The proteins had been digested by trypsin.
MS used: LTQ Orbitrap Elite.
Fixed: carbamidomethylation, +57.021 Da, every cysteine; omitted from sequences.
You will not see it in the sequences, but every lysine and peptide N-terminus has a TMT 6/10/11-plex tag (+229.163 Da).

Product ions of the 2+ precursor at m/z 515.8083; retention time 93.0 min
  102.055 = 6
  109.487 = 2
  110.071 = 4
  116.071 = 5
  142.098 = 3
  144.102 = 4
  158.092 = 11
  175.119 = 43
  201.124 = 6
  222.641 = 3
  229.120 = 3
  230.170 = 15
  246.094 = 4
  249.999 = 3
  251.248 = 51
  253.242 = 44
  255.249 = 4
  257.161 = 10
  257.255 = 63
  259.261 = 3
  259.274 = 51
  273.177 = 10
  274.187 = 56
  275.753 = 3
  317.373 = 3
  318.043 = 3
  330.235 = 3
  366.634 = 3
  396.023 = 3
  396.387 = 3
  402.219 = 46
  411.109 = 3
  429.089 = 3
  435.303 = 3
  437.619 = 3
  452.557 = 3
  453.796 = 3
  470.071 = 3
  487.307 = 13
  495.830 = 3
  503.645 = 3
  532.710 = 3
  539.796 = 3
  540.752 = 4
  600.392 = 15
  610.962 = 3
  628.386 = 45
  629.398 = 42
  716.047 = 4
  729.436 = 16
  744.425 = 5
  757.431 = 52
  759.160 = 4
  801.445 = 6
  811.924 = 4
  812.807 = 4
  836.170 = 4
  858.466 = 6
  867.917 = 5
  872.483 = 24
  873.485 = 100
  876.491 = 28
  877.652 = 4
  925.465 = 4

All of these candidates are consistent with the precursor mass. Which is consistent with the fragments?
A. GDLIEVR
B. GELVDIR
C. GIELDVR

Option A, GDLIEVR. Number of matched b and y ions: 7 for A, 3 for B and 4 for C.

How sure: high
Peak identities: {"y1 +R": 175.119, "y2 +V": 274.187, "y5 +LIE": 629.398, "y6 +D": 744.425, "b2 +GD": 402.219, "b4 +LI": 628.386, "b5 +E": 757.431, "y1-NH3": 158.092, "y2-NH3": 257.161, "a3": 487.307, "a4": 600.392, "a5": 729.436, "imm(E)": 102.055, "tag ion": 230.170}